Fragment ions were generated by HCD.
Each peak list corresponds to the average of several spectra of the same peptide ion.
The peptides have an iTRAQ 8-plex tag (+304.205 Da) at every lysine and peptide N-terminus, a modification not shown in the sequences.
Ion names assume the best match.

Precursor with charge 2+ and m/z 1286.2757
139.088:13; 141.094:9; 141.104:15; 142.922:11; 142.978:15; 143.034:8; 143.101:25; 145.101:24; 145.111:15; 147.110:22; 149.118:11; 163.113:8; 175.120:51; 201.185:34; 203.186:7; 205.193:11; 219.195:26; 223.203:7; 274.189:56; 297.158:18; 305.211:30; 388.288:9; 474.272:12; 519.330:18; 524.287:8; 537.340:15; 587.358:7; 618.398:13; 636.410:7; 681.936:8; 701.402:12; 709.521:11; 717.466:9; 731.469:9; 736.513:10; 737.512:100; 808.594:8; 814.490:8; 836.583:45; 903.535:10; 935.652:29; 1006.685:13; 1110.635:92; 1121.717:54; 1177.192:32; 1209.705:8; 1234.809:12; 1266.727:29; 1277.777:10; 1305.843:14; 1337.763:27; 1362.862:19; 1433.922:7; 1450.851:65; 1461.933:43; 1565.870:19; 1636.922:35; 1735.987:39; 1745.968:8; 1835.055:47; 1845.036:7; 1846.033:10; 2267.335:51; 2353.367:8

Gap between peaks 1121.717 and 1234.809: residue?
For a gap of 113.092, the match is leucine or isoleucine (L/I), with residue mass 113.084.

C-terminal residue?
Residue: arginine (R).

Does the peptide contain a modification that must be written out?
Negative.

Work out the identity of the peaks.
{"y1": 175.120, "y2": 274.189, "y4": 474.272, "y5": 587.358, "y6": 701.402, "y7": 814.490, "y10": 1110.635, "y11": 1209.705, "y12": 1266.727, "y13": 1337.763, "y14": 1450.851, "y15": 1565.870, "y16": 1636.922, "y17": 1735.987, "y18": 1835.055, "b1": 737.512, "b2": 836.583, "b3": 935.652, "b4": 1006.685, "b5": 1121.717, "b6": 1234.809, "b7": 1305.843, "b8": 1362.862, "b9": 1461.933, "b9++": 731.469, "a1": 709.521, "a2": 808.594, "a9": 1433.922, "p-NH3++": 1277.777, "internal PAQ": 297.158, "internal PAQIN": 524.287, "tag ion": 305.211}

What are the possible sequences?
KVVADIAGVPAQINIAEVR
Conf.: near certain

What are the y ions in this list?
y1, y2, y4, y5, y6, y7, y10, y11, y12, y13, y14, y15, y16, y17 and y18.

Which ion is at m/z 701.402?
The signal at m/z 701.402 is annotated y6: the last 6 residues (NIAEVR), charge 1+.